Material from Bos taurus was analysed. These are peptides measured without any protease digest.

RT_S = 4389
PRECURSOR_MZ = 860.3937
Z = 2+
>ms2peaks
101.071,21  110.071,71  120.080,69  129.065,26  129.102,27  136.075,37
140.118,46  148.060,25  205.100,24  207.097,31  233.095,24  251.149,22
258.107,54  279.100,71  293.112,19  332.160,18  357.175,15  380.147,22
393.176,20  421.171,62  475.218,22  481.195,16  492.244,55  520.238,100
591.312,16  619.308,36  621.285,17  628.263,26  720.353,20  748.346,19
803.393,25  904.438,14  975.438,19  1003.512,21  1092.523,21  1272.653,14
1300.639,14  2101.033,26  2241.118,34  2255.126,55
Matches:
#1 GAEYVVESTGVFTTME (99%)
Modifications: none | Chemical formula: C75H114N16O28S | Calculated mass: 1718.7709 Da | Share of listed intensity explained: 63% | Bond coverage: 11 of 15 | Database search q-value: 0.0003 | Observed mass: 1718.773 Da
Identified fragments:
m/z 101.071: a2
m/z 120.080: immonium F
m/z 129.065: b2
m/z 136.075: immonium Y
m/z 148.060: y1
m/z 205.100: internal-TM-CO
m/z 233.095: internal-TM
m/z 258.107: b3
m/z 279.100: y2
m/z 293.112: internal-EY
m/z 380.147: y3
m/z 393.176: a4
m/z 421.171: b4
m/z 481.195: y4
m/z 492.244: a5
m/z 520.238: b5
m/z 591.312: a6
m/z 619.308: b6
m/z 628.263: y5
m/z 720.353: a7
m/z 748.346: b7
m/z 975.438: b10-H2O
m/z 1092.523: b11